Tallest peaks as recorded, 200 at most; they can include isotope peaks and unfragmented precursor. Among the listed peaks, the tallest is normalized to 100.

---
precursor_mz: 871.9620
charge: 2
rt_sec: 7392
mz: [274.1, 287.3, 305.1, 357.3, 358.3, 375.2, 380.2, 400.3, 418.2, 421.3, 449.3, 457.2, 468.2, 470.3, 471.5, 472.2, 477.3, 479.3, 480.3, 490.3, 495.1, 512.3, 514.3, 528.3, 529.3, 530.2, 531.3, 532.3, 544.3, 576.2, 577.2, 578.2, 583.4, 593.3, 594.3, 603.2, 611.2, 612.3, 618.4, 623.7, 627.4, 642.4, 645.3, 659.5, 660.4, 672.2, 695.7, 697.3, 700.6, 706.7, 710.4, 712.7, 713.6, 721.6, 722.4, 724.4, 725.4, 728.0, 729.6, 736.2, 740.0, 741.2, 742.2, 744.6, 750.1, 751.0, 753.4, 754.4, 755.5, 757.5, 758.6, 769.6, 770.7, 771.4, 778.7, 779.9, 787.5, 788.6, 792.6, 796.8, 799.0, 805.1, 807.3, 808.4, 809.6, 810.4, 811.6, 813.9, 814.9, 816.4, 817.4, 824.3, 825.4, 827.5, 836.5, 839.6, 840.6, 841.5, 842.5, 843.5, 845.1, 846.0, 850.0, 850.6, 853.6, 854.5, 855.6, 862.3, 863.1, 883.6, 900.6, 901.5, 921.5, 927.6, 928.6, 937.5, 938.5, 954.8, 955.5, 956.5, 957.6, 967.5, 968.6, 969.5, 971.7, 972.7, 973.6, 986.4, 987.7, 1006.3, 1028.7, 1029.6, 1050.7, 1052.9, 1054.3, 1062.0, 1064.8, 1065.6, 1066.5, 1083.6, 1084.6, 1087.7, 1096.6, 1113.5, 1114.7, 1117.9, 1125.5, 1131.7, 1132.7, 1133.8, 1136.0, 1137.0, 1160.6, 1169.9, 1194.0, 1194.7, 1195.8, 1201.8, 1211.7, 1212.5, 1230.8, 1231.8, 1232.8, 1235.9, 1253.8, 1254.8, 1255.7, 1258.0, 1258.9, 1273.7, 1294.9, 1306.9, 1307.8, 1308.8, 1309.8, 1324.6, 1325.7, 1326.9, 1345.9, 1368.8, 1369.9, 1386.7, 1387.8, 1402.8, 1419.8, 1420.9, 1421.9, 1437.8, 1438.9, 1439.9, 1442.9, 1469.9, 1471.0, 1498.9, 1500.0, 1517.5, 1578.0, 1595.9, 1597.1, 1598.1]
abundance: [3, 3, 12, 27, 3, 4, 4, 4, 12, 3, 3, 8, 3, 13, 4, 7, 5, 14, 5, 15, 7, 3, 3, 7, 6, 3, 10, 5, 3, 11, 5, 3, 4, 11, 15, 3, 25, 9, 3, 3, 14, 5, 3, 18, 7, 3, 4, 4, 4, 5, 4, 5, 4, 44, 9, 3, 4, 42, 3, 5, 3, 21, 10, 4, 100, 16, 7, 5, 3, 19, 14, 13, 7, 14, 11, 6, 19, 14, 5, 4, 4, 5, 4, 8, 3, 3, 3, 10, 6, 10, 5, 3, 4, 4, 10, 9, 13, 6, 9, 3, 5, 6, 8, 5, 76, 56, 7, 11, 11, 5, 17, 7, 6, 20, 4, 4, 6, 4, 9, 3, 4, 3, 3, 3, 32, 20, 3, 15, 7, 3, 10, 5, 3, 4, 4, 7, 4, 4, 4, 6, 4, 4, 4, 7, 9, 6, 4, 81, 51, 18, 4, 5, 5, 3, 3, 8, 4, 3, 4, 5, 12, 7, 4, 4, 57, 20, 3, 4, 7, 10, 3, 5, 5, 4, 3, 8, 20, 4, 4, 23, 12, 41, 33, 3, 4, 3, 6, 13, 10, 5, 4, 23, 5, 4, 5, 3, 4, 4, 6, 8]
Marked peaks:
b2: 274.1
y3: 357.3
y3 M+1: 358.3
b3: 375.2
y4: 470.3
y4 M+1: 471.5
b4-H2O: 472.2
b4: 490.3
y5: 583.4
y11 2+: 627.4
b6-H2O: 697.3
y6: 757.5
b7: 816.4
b7 M+1: 817.4
y7-NH3: 853.6
precursor-H2O 2+: 863.1
y8: 927.6
y8 M+1: 928.6
b9-NH3: 969.5
y9: 1028.7
y9 M+1: 1029.6
b10: 1160.6
y11: 1253.8
y11 M+1: 1254.8
b11: 1273.7
y12: 1368.8
y12 M+1: 1369.9
b12: 1386.7
b12 M+1: 1387.8
y13: 1469.9
y13 M+1: 1471.0
Top candidate: C[+57.0215]ITDPQTGLC[+71.0371]LLPLK
Match confidence: 0.75
Next best: nothing close
Neutral mass: 1741.909 Da

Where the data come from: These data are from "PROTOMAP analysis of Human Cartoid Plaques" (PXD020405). Sample from Homo sapiens. The sample: material: carotid atherosclerotic plaque tissue; clinical group: carotid atherosclerosis; method: SDS-PAGE in-gel tryptic digest, label-free LC-MS/MS; fraction: gel band 2. The digesting enzyme was trypsin. Fragmented using CID. Low-resolution MS/MS; allow 0.5 m/z on fragment masses.